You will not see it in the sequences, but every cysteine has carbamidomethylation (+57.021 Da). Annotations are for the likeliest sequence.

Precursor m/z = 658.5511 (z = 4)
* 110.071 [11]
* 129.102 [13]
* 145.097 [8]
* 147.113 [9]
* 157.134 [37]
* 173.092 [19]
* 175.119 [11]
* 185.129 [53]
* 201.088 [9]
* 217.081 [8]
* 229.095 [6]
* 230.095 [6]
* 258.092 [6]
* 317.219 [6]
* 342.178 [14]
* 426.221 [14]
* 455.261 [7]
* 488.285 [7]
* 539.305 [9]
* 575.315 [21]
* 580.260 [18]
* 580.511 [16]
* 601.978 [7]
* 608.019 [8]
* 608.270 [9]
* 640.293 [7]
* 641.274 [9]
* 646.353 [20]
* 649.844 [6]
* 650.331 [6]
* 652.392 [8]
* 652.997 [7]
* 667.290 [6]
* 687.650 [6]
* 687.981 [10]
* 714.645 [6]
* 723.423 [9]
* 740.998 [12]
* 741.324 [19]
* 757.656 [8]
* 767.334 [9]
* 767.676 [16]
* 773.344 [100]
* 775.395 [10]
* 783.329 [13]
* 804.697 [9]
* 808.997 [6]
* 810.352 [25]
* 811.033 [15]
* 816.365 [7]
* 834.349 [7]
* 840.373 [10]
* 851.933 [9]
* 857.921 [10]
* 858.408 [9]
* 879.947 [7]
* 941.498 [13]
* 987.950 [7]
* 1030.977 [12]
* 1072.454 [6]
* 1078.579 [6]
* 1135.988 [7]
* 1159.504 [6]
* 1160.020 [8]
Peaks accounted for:
  175.119 y1 +R
  426.221 y3 +HN
  539.305 y4 +I
  652.392 y5 +L
  723.423 y6 +A
  941.498 y8 +SM
  1078.579 y9 +H
  857.921 y14^2
  1030.977 y17^2 +SCV
  687.650 y17^3
  740.998 y18^3 +C
  1159.504 y19^2 +P
  773.344 y19^3
  580.260 y19^4
  816.365 y20^3 +E
  185.129 b2 +IA
  157.134 a2
  173.092 internal AE-CO
  201.088 internal AE
  230.095 internal PC-CO
  258.092 internal PC
  110.071 imm. H
  580.511 y19^4+i
  687.981 y17^3+i
Interpretation: IAEPCSCVHCHTTHSMALIHNR [0.99]
Mods: only the fixed ones
Elemental formula: C107H171N37O33S4
Precursor error: +1.1 ppm
Bond coverage: 12 of 21
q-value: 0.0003
Source protein: DNA replication licensing factor MCM4 (Mcm4, P49717)
Residues: 321-342
Protein's organism: Mus musculus
Stretches of unproven order: I1-A2, S6-V8, H9-T13, S15-M16, H20-N21

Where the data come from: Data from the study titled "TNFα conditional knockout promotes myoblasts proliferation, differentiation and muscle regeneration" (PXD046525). The sample was obtained from Mus musculus. Digest: trypsin. Spectra were recorded on Orbitrap Exploris 480 using HCD fragmentation.